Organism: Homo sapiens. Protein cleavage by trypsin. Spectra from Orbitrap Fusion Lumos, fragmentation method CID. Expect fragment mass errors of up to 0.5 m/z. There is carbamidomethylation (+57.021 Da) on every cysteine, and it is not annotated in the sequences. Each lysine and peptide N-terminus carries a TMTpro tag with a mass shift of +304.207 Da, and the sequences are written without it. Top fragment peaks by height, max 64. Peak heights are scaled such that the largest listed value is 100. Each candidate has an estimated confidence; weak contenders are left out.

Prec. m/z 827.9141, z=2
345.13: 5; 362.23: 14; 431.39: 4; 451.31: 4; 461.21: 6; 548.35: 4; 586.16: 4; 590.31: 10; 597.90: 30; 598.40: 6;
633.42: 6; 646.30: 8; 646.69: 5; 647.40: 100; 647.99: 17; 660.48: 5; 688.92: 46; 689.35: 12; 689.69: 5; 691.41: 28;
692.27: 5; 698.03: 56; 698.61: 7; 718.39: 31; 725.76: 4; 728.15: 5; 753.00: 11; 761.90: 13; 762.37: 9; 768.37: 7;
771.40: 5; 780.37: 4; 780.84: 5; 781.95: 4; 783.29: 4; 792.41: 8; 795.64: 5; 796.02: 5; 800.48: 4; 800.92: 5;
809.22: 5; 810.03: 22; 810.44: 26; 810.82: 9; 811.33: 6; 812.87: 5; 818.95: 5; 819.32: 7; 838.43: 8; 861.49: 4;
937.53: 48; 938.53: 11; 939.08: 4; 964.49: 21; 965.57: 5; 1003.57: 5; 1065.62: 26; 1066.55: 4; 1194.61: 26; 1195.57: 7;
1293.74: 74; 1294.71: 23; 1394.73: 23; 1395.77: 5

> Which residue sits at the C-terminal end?
That is asparagine (N).

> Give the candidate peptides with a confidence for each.
DDGVFVQEVTQN (confidence 0.99)

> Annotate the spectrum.
mz,ion
345.13,y3-17
362.23,y3
461.21,y4
590.31,y5
691.41,b4
692.27,b4 M+1
718.39,y6
800.48,y7-17
810.44,a5
818.95,prec-18^2
838.43,b5
937.53,b6
938.53,b6 M+1
964.49,y8
965.57,y8 M+1
1065.62,b7
1066.55,b7 M+1
1194.61,b8
1195.57,b8 M+1
1293.74,b9
1294.71,b9 M+1
1394.73,b10
1395.77,b10 M+1

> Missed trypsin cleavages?
No.